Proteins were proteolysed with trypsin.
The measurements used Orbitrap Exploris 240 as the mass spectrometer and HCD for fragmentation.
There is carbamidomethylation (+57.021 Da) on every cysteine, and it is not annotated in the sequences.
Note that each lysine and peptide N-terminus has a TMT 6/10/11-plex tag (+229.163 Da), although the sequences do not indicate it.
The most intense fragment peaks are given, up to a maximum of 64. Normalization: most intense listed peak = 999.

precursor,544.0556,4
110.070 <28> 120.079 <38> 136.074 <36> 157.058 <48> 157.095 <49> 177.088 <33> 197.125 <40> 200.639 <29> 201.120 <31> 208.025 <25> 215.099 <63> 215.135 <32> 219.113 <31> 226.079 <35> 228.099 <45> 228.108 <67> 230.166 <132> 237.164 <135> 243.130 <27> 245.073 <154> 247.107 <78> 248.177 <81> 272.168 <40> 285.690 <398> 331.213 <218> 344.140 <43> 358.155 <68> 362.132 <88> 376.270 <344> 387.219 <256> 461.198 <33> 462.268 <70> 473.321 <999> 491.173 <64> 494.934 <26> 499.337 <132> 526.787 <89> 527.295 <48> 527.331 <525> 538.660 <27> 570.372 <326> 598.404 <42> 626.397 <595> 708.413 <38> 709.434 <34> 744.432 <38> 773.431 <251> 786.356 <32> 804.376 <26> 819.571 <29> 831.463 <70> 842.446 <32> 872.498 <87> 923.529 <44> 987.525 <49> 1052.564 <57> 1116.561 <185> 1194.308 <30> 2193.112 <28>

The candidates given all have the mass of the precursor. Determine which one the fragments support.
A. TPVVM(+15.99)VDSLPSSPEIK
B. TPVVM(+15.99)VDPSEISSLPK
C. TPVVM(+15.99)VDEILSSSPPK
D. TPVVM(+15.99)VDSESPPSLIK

Option C, TPVVM(+15.99)VDEILSSSPPK. Count of matched b and y ions: 7 for A, 9 for B, 14 for C and 7 for D.

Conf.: 99%
Explained peaks: 473.321 y2, 626.397 b4, 527.331 b3, 285.690 y3++, 376.270 y1, 570.372 y3, 773.431 b5, 331.213 b1, 1116.561 b8, 245.073 internal DE, 237.164 y2++, 230.166 intact tag, 499.337 a3, 362.132 internal M(+15.99)VD, 872.498 b6, 247.107 internal VM(+15.99), 831.463 y6, 358.155 internal DEI, 491.173 internal M(+15.99)VDE, 215.099 internal VD, 1052.564 b8-CH4SO, 987.525 b7, 923.529 b7-CH4SO, 344.140 internal VDE, 598.404 a4, 197.125 internal PV, 744.432 y5, 709.434 b5-CH4SO, 461.198 internal VM(+15.99)VD, 215.135 internal EI-CO, 201.120 internal LS, 219.113 internal VM(+15.99)-CO, 243.130 internal EI